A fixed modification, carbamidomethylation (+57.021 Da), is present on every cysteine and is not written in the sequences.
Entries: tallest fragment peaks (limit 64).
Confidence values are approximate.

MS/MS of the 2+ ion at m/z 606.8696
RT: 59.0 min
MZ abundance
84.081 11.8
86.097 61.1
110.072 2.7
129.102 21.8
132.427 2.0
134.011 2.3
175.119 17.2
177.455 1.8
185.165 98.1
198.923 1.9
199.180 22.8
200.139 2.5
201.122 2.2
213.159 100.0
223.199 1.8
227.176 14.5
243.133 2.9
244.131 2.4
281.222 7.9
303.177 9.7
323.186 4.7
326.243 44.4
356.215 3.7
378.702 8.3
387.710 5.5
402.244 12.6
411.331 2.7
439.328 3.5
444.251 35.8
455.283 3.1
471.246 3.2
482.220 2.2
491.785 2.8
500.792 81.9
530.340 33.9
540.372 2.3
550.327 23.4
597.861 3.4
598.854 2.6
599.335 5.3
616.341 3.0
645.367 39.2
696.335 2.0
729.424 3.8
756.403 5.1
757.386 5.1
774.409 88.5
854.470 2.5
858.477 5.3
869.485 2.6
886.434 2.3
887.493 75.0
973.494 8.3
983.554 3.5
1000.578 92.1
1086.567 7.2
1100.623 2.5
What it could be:
1. LVLLEDKVQR (confidence 99%)
Modified residues: none | Theoretical neutral mass: 1211.7238 Da | Intensity explained: 91% | Cleavages seen: 9 of 9 | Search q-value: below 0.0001 | Source protein: Oligoendopeptidase F (BATR1942_14395, A0ABN3ZHZ2)
Fragment matches:
84.081: Imm-K-NH3
86.097: Imm-L/I
175.119: y1
185.165: a2
199.180: int LL-CO
213.159: b2
227.176: int LL
243.133: int LE
244.131: int DK
303.177: y2
323.186: y5++
326.243: b3
356.215: int LLE
378.702: y6-H2O++
387.710: y6++
402.244: y3
411.331: a4
439.328: b4
444.251: y7++
455.283: int VLLE
471.246: int LLED
491.785: y8-H2O++
500.792: y8++
530.340: y4
550.327: y9++
597.861: prec-H2O++
645.367: y5
756.403: y6-H2O
757.386: y6-NH3
774.409: y6
869.485: y7-H2O
887.493: y7
983.554: y8-NH3
1000.578: y8

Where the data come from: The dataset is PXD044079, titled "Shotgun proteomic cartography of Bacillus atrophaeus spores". In terms of species, the sample is from Bacillus atrophaeus ATCC 9372. Sample details: strain: ATCC 9372; material: spores; extract: SDS-PAGE single band, trypsin digest. enzyme=trypsin. MS/MS acquired on Q Exactive HF.